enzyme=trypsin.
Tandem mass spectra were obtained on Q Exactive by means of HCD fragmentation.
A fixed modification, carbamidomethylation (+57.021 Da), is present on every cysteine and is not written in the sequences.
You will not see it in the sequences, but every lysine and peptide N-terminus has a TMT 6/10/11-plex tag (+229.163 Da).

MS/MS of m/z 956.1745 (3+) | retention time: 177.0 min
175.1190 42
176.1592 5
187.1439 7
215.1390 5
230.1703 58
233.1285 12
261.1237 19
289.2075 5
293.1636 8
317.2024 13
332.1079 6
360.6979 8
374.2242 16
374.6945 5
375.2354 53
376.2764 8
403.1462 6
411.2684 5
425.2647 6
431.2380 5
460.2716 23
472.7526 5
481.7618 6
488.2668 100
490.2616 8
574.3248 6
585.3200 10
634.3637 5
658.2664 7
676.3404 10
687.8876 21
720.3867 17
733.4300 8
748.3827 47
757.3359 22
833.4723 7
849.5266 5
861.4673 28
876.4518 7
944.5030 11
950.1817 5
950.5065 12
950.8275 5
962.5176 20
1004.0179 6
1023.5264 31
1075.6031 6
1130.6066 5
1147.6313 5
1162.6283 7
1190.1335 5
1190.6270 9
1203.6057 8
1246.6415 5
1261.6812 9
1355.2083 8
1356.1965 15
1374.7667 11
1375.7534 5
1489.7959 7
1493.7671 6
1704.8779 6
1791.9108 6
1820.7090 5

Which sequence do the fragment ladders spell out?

The precursor, m/z 956.1745 with charge state 3+, has neutral mass 2865.502 Da.

In the y series, reading runs from the C-terminus and begins at water plus a proton (19.018):
y1 175.1190: +156.1012 = R
y3 375.2354: +200.1164 = tentatively L/I + S, or T + V, order unknown
y4 490.2616: +115.0262 = D
y5 676.3404: +186.0788 = W
y ion 1261.6812: +585.3408 = a gap (residues unknown)
y ion 1374.7667: +113.0855 = L/I
y ion 1489.7959: +115.0292 = D
y ion 1704.8779: +215.0820 = tentatively N + T, or Q + S, order unknown
y ion 1791.9108: +87.0329 = S
Step from the final y ion to the whole peptide (MH+): 1074.60 = a gap (residues unknown)

b series read N-terminus first; origin at a proton (1.007):
b1 317.2024: +316.1951 = S with the terminal +229.16
b2 374.2242: +57.0218 = G
b3 488.2668: +114.0426 = N
b4 585.3200: +97.0532 = P
b5 748.3827: +163.0627 = Y
b6 861.4673: +113.0846 = L/I
b7 962.5176: +101.0503 = T
b8 1075.6031: +113.0855 = L/I
b9 1162.6283: +87.0252 = S

The steps fix SGNPYLTLS<gap 215.0820>DL<gap 585.3408>WD<gap 200.1164>R, where a mass stands for residues that they leave open. L = Leu or Ile.

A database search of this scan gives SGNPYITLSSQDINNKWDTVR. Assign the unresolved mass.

215.0820: SQ, 215.091 by calculation
585.3408: NNK[TMT6plex], 585.344 by calculation
200.1164: TV, 200.116 by calculation
The whole peptide comes to 2865.503 Da, against 2865.502 measured.

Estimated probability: 99%
Fragment assignments:
  488.2668 b3
  230.1703 cleaved tag
  375.2354 y3
  748.3827 b5
  175.1190 y1
  861.4673 b6
  460.2716 a3
  687.8876 y9²⁺
  962.5176 b7
  261.1237 int(PY)
  720.3867 a5
  374.2242 b2
  317.2024 b1
  233.1285 int(PY-CO)
  950.5065 p-NH3³⁺
  1374.7667 y9
  944.5030 b7-H2O
  585.3200 b4
  676.3404 y5
  1261.6812 y8
  1190.6270 y18²⁺ iso1
  490.2616 y4
  833.4723 a6
  187.1439 int(IT-CO)
  1489.7959 y10
  1162.6283 b9
  574.3248 y7²⁺
  1075.6031 b8
  1791.9108 y13
  1704.8779 y12
  950.8275 p-NH3³⁺ iso1
  1246.6415 b18²⁺
  1375.7534 y9 iso1
  1190.1335 y18²⁺
  1130.6066 y7-NH3
  289.2075 a1
  215.1390 int(IT)